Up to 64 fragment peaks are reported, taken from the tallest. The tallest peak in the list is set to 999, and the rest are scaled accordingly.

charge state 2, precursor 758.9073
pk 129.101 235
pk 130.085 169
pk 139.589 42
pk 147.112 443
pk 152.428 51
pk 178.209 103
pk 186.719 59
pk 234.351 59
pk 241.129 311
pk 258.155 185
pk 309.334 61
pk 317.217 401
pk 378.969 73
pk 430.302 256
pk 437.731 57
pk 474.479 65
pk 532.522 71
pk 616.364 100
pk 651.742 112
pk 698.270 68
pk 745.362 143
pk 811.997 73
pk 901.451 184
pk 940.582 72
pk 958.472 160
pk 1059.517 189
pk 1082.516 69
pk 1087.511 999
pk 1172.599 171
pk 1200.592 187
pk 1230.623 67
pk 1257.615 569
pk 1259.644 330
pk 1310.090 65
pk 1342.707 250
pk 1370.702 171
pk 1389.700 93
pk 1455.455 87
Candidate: TRPGGFEGVGEIGLK (confidence 99%)
Elemental formula: C67H109N19O21 | Monoisotopic mass: 1515.8045 Da | Mass error: -3.0 ppm | Matched intensity: 80% | Species: Flavobacterium johnsoniae | Neutral mass: 1515.800 Da | Residues the ladder does not order: T1-R2, P3-E7, G8-V9
Fragment assignments: 129.101 = y1-H2O; 130.085 = y1-NH3; 147.112 = y1; 241.129 = b2-NH3; 258.155 = b2; 317.217 = y3; 430.302 = y4; 616.364 = y6; 745.362 = b7; 901.451 = b9; 958.472 = b10; 1059.517 = a11; 1087.511 = b11; 1172.599 = a12; 1200.592 = b12; 1257.615 = b13; 1259.644 = y13; 1342.707 = a14; 1370.702 = b14

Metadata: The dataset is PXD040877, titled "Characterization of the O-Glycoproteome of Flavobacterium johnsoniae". Sample species: Flavobacterium johnsoniae UW101. Sample details: strain: UW101; extract: SDS-PAGE gel bands, trypsin digest. The enzyme used for digestion was trypsin. Recorded on Orbitrap Fusion Lumos.